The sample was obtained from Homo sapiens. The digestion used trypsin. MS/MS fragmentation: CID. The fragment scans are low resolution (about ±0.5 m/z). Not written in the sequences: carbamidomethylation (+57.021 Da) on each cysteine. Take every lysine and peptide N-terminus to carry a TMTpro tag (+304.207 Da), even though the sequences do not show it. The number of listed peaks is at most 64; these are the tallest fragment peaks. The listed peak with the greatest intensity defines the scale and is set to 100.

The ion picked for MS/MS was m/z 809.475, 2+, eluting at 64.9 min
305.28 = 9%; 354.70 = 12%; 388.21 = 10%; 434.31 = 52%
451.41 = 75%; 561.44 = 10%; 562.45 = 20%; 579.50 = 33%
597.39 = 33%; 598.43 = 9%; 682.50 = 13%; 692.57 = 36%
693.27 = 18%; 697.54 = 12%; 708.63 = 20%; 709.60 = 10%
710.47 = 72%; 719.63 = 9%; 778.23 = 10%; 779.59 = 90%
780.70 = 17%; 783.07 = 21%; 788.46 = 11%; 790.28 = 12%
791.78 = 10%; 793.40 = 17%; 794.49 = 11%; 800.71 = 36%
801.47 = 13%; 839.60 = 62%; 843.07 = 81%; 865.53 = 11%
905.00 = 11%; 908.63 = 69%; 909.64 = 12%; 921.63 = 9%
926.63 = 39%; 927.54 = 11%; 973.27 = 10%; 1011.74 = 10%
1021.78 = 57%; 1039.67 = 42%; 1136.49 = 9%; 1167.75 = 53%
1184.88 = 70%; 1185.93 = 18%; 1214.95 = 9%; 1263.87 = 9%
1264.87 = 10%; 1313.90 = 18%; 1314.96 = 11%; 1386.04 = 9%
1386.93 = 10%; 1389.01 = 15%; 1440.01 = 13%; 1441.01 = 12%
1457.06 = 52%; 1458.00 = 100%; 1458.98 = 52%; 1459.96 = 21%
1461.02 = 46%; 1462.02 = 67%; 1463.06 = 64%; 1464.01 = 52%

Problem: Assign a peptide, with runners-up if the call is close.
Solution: EYLESLQK, probability 99%

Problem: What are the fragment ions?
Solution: b1 = 434.31 | y1 = 451.41 | y2-18 = 561.44 | y2-17 = 562.45 | y2 = 579.50 | b2 = 597.39 | b2 iso1 = 598.43 | a3 = 682.50 | y3 = 692.57 | b3 = 710.47 | y4 = 779.59 | y4 iso1 = 780.70 | precursor-18^2 = 800.71 | b4 = 839.60 | y5 = 908.63 | y5 iso1 = 909.64 | b5 = 926.63 | b5 iso1 = 927.54 | y6 = 1021.78 | b6 = 1039.67 | b7 = 1167.75 | y7 = 1184.88 | y7 iso1 = 1185.93

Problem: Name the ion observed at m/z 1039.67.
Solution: The peak at m/z 1039.67 is the ion b6, which here means the first 6 residues (EYLESL), charge 1+.